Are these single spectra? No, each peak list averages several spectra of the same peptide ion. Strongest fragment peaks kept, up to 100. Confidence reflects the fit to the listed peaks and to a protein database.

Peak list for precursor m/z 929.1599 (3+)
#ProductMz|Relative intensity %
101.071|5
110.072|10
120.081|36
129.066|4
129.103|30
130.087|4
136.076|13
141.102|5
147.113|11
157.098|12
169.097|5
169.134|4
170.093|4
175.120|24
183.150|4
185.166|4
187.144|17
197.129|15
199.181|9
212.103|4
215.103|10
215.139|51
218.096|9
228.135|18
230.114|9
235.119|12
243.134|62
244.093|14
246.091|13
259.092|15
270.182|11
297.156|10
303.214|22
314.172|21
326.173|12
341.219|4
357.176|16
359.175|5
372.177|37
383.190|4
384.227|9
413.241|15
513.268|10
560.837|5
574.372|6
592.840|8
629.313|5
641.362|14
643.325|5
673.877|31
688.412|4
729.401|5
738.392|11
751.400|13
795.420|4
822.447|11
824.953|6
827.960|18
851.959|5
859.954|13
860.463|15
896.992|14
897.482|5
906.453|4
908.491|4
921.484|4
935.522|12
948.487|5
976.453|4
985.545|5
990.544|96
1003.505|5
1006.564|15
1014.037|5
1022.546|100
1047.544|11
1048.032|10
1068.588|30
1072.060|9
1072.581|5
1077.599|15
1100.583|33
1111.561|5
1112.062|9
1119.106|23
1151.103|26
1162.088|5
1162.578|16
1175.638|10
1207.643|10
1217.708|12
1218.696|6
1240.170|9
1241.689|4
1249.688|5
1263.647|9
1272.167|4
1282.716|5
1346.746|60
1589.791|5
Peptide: IEELTGVPIDIISTGPDRTETM[+15.9949]ILR
Reliability: 90%
Other possibilities: -
Modifications: oxidation on M22
Elemental formula: C120H205N31O42S
Share of listed intensity explained: 43%
Cleavages seen: 8 of 24
Protein's organism: Escherichia coli
Order not shown by the fragments: I1-E2, P8-D10, I11-L24
Explained peaks: y1 (175.120), a2 (215.139), b2 (243.134), internal PID (326.173), b3 (372.177), b6 (643.325), y15-CH4SO++ (827.960), y15++ (859.954), y15++ iso1 (860.463), y18-CH4SO++ (990.544), y18-NH3++ (1014.037), y18++ (1022.546), y20-CH4SO++ (1068.588), y19++ (1072.060), y20++ (1100.583), y21-CH4SO++ (1119.106), y21++ (1151.103), y22-CH4SO++ (1175.638), y22++ (1207.643), y23-CH4SO++ (1240.170), y23-NH3++ (1263.647), y23++ (1272.167)

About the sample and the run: In terms of species, the sample is from Escherichia coli. Acquired with HCD fragmentation.